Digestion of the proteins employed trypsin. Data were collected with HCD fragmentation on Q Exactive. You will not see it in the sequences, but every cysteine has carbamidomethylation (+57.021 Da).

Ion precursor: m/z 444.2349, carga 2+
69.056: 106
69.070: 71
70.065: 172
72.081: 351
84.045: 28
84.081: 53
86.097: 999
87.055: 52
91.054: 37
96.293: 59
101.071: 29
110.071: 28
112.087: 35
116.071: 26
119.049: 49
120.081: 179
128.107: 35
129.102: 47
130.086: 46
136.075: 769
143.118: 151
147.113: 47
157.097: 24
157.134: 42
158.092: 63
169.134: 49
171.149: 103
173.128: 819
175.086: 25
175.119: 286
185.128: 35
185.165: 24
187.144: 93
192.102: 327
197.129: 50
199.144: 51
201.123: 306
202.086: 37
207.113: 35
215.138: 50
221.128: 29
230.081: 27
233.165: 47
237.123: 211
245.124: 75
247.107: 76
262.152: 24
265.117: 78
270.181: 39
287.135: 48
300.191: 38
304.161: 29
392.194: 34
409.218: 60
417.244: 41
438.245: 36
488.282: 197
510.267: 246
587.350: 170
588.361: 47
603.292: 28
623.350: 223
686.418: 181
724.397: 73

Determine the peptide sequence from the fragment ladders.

Neutral mass 886.455 Da (precursor m/z 444.2349, 2+).

Stepping through the y ions from the C-terminus, beginning from water plus a proton (19.018):
y1 175.119: +156.101 = R
y2 262.152: +87.033 = S
y3 409.218: +147.066 = F
y4 510.267: +101.049 = T
y5 623.350: +113.083 = L/I
y6 724.397: +101.047 = T
Delta mass, final y ion to intact peptide (MH+): 163.07 = Y

Peptide matched to the spectrum: YTITFSR, computed mass 886.455 Da. The ladders do not distinguish L from I.

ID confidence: almost certain
Matched peaks:
  86.097 L/I immonium
  112.087 R-17 immonium
  120.081 F immonium
  136.075 Y immonium
  158.092 y1-17
  175.119 y1
  187.144 internal TI-28
  197.129 internal TI-18
  215.138 internal TI
  237.123 a2
  245.124 y2-17
  247.107 b2-18
  262.152 y2
  265.117 b2
  392.194 y3-17
  409.218 y3
  510.267 y4
  623.350 y5
  724.397 y6
Probable second peptide in the scan: SIVVAIER (2+), giving b2 201.123, b3 300.191, y2 304.161, y3 417.244, y4 488.282, y5 587.350, y6 686.418